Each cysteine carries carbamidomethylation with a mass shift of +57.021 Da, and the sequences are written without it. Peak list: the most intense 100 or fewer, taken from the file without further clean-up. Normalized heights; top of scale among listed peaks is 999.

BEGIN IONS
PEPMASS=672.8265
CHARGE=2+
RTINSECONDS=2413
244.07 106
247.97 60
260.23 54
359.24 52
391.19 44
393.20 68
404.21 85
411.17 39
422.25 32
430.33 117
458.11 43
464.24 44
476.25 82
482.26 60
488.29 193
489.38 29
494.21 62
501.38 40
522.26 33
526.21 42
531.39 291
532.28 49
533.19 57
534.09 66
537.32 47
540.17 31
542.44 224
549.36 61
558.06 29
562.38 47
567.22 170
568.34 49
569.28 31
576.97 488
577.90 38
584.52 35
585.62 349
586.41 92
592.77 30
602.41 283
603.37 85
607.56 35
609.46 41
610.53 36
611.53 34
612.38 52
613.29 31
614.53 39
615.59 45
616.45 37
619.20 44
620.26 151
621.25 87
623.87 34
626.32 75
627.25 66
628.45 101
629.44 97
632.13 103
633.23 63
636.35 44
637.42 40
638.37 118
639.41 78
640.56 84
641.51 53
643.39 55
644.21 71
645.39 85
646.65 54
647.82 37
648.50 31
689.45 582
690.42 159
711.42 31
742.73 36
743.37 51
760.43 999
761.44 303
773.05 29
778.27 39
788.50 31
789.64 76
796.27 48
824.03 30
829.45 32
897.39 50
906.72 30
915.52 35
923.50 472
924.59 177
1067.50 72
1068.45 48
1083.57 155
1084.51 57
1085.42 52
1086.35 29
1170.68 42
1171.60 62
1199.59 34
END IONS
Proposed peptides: {"SSSCYASATAVLK": "99%"}
Monoisotopic mass: 1343.6391 Da; Precursor mass error: -0.5 ppm; Explained intensity: 58%; Bond coverage: 10 of 12; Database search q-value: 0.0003; Source protein: Transmembrane protein, conserved (TCDM_00956, V5BVE6); Protein positions: 1588-1600; Measured neutral mass: 1343.638 Da
Interpreted peaks: y2 260.23, y3 359.24, y4 430.33, y5 531.39, y6 602.41, y7 689.45, y8 760.43, y9 923.50, y10 1083.57, y10^2 542.44, y11^2 585.62, b4 422.25, y11-18^2 576.97, b3-18 244.07, b4-18 404.21, b5-18 567.22, b8-18 796.27, b9-18 897.39, b11-18 1067.50, y5 13C 532.28, b5-18 13C 568.34, y6 13C 603.37, y7 13C 690.42, y8 13C 761.44, y9 13C 924.59, b11-18 13C 1068.45, y10 13C 1084.51

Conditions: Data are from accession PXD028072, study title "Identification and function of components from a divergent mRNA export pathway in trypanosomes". Taxonomy: Trypanosoma cruzi Dm28c. Experimental condition: strain: Dm28c; treatment: pull-down bait TcSub2. The digest was prepared with trypsin. Tandem mass spectra were obtained on LTQ Orbitrap XL ETD. Expect fragment mass errors of up to 0.5 m/z.